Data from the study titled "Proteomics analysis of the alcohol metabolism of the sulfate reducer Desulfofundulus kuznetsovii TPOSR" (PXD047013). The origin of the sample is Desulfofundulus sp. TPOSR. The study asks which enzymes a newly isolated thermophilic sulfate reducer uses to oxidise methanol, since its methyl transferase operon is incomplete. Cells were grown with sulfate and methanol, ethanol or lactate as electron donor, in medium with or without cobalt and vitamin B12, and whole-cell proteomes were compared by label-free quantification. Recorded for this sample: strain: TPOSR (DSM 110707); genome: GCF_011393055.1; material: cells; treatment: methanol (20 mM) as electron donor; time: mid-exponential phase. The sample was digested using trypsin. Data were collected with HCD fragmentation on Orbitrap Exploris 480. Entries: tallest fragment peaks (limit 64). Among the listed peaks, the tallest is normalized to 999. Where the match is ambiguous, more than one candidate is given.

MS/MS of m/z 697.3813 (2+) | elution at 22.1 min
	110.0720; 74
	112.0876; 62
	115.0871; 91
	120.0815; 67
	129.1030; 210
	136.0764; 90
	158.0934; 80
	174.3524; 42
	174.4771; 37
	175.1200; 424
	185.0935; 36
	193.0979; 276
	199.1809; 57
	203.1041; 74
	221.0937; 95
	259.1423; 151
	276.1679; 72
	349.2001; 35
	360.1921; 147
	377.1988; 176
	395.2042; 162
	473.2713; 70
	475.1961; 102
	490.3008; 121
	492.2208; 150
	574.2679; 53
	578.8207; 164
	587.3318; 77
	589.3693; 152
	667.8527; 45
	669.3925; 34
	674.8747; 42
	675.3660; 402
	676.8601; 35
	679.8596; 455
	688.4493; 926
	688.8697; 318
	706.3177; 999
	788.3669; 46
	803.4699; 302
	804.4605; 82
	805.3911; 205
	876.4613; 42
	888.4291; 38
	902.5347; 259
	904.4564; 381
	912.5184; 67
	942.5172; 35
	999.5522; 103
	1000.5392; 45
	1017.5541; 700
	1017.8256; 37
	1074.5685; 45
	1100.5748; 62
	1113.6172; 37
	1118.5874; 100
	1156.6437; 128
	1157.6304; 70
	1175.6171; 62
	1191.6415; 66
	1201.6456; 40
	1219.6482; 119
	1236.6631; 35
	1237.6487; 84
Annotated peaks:
mz,ion
112.09,imm. R-NH3
136.08,imm. Y
158.09,y1-NH3
175.12,y1
185.09,int TT-H2O
193.10,a2
203.10,int TT
221.09,b2
259.14,y2-NH3
276.17,y2
349.20,a3
360.19,y3-NH3
377.20,b3
473.27,y4-NH3
475.20,b4-NH3
490.30,y4
492.22,b4
574.27,b5-NH3
578.82,y10-NH3++
587.33,y10++
589.37,y5
688.87,p-NH3++
706.32,b6
788.37,b7-NH3
803.47,y7
805.39,b7
876.46,a8
902.53,y8
904.46,b8
999.55,y9-H2O
1000.54,y9-NH3
1017.55,b9
1100.57,b10-H2O
1118.59,b10
1156.64,y10-NH3
1191.64,a11
1219.65,b11
Top hit: GYRDVDVVLTTR
Chance of being right: 0.99
Other candidates: none
Chemical formula: C60H100N18O20
Mass error: +8.5 ppm
Bonds covered: 10 of 11
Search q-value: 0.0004
Precursor neutral mass: 1392.748 Da
Cleavage: one end was not made by the enzyme
Stretches of unproven order: G1-Y2